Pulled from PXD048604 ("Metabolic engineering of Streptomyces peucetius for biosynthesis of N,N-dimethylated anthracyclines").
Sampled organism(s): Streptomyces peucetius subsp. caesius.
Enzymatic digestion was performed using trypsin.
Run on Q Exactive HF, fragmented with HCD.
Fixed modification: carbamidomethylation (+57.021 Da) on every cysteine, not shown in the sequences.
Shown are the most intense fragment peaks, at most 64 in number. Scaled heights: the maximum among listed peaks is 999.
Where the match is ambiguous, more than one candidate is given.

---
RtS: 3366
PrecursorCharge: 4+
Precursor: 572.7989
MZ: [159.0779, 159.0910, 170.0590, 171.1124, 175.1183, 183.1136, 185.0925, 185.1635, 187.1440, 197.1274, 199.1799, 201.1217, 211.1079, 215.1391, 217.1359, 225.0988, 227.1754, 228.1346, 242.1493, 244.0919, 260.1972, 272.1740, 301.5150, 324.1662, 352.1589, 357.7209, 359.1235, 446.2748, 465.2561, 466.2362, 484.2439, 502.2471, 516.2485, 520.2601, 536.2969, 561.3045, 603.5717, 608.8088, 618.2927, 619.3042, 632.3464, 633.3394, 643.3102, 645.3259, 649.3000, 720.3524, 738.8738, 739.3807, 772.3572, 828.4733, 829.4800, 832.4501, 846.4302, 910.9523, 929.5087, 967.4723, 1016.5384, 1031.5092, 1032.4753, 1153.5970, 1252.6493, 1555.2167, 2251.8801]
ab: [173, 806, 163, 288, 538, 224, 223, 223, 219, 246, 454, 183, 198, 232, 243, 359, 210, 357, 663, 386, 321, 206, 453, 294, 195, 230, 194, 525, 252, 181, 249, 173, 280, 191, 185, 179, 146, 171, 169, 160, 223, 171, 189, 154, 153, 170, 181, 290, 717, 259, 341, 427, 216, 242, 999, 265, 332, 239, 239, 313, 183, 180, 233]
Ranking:
* AGLLNEDVHSVHSPSLADWLK | 0.99
Modifications: none
Backbone bonds with an ion: 12 of 20
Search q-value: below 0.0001
Observed mass: 2287.166 Da
Assigned peaks: 159.09: imm W, 242.15: b3, 260.20: y2, 324.17: internal-VHS, 352.16: internal-DVH, 446.27: y3, 465.26: y8++, 466.24: b9-H2O++, 561.30: y4, 632.35: y5, 645.33: y17+++, 720.35: b14-NH3++, 738.87: y13++, 739.38: y13++ isotope, 832.45: y7, 929.51: y8, 967.47: y17++, 1016.54: y9, 1153.60: y10, 1252.65: y11